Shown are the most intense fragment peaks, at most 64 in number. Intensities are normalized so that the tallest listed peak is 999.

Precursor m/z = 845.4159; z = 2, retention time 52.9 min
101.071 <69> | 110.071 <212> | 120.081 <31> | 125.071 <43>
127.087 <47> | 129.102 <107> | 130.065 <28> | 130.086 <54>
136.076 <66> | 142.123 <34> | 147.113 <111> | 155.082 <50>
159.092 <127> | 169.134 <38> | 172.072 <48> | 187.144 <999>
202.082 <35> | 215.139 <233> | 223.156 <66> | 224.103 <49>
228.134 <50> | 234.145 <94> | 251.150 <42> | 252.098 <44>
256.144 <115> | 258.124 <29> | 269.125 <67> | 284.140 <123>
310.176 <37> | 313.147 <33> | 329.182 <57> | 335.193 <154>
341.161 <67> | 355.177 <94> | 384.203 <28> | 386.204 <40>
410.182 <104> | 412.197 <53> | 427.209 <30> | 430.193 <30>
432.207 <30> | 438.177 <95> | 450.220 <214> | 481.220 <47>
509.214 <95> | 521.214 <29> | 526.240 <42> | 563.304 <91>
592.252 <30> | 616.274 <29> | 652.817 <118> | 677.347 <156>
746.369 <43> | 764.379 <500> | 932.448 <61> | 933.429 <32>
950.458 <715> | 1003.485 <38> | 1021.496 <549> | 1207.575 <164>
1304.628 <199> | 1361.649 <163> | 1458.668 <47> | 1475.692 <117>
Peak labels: 147.113: y1, 234.145: y2, 335.193: y3, 450.220: y4, 563.304: y5, 677.347: y6, 764.379: y7, 950.458: y8, 1021.496: y9, 1207.575: y10, 1304.628: y11, 652.817: y11²⁺, 1361.649: y12, 1475.692: y13, 215.139: b2, 329.182: b3, 386.204: b4, 129.102: y1-H2O, 130.086: y1-NH3, 432.207: y4-H2O, 746.369: y7-H2O, 932.448: y8-H2O, 933.429: y8-NH3, 1003.485: y9-H2O, 1458.668: y13-NH3, 187.144: a2, 127.087: int. GP-CO, 155.082: int. GP, 172.072: int. NG, 202.082: int. SN, 228.134: int. IN, 256.144: int. PW-CO, 258.124: int. WA, 269.125: int. NGP, 284.140: int. PW, 341.161: int. GPW, 355.177: int. PWA, 412.197: int. GPWA, 430.193: int. SNID, 159.092: imm. W
Call: TINGPWAWSNIDTSK
Confidence: confident
Also possible: none
Formula: C76H112N20O24; Monoisotopic mass: 1688.8158 Da; Precursor mass error: +0.8 ppm; Bonds covered: 13 of 14; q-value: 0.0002; Observed mass: 1688.817 Da; Termini: one end was not made by the enzyme; Stretches of unproven order: T1-I2

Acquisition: Cleaved with trypsin. Ions fragmented via HCD.